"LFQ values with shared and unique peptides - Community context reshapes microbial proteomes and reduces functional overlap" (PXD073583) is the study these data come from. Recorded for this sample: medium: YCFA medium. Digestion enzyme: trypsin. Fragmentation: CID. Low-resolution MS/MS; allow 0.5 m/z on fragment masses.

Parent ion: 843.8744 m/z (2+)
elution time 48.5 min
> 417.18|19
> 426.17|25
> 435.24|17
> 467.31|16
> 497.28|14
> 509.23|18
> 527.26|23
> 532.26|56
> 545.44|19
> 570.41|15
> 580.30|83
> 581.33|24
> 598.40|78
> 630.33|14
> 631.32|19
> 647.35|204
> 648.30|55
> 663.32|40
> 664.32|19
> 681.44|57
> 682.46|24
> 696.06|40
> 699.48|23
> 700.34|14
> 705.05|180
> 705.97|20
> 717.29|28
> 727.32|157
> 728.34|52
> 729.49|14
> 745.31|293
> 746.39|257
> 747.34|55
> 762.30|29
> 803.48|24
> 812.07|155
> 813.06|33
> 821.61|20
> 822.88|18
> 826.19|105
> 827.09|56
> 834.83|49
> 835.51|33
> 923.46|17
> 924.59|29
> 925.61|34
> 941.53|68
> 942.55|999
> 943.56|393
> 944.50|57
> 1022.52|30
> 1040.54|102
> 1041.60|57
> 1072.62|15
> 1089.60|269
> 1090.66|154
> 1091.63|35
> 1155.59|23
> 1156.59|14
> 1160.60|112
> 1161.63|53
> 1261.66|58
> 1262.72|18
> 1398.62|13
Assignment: YDFTAM[Oxidation]PVVDNENR (high)
PTMs: oxidation on M6
Formula: C72H107N19O26S
Mass error: -0.8 ppm
Cleavages seen: 9 of 13
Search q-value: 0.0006
Protein's organism: Butyrivibrio fibrisolvens
Fragment ions:
426.17 → b3
509.23 → b4-H2O
527.26 → b4
532.26 → y4
580.30 → b5-H2O
581.33 → b5-H2O iso1
598.40 → b5
647.35 → y5
648.30 → y5 iso1
705.05 → y12++
717.29 → a6
727.32 → b6-H2O
745.31 → b6
746.39 → y6
747.34 → y6 iso1
923.46 → b8-H2O
924.59 → y8-H2O
941.53 → b8
942.55 → y8
943.56 → y8 iso1
1022.52 → b9-H2O
1040.54 → b9
1041.60 → b9 iso1
1089.60 → y9
1090.66 → y9 iso1
1155.59 → b10
1156.59 → b10 iso1
1160.60 → y10
1161.63 → y10 iso1
1261.66 → y11
1262.72 → y11 iso1
1398.62 → b12